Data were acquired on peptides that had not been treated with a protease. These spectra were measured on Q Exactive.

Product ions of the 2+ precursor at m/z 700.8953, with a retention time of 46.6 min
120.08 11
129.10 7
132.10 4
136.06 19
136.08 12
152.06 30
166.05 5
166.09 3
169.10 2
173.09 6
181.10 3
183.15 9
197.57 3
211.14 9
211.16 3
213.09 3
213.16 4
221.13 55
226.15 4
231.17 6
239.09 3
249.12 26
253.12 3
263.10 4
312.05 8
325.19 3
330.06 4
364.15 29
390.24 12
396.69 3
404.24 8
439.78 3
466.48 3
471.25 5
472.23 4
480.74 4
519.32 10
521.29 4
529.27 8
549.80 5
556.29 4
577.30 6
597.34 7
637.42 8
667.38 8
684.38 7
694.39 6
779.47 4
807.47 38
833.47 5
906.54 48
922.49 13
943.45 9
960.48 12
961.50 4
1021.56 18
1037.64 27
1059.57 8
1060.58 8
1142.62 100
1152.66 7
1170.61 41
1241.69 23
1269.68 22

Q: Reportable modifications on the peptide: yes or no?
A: Negative.

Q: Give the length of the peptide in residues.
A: 12 residues long.

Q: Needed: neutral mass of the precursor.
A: By the relation M = (m/z − 1.00728) × 2, M is 1399.776 Da.

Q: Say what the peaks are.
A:
120.08 immonium F
132.10 y1+
213.16 y2-H2O+
221.13 a2+
231.17 y2+
249.12 b2+
325.19 NPI internal
364.15 b3+
472.23 b8-NH3++
480.74 b8++
519.32 y9++
529.27 b9++
577.30 b10-NH3++
597.34 PKKEN internal
667.38 y6-NH3+
684.38 y6+
694.39 PKKENP internal
943.45 b8-NH3+
960.48 b8+
1037.64 y9+
1142.62 a10+
1152.66 y10+
1170.61 b10+
1241.69 a11+
1269.68 b11+

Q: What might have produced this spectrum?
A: TFDPKKENPIVL
Conf.: 99%
Also possible: none

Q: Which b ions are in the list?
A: b2, b3, b8, b9, b10 and b11.

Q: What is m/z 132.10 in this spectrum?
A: Peak at m/z 132.10, assigned y1+: the last residue (L), charge 1+.

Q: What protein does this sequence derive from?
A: Zinc finger protein 280A (ZNF280A, P59817), residues 264 to 275; it is shared, with other genes numbering 1.

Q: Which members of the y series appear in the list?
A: y1, y2, y6, y9 and y10.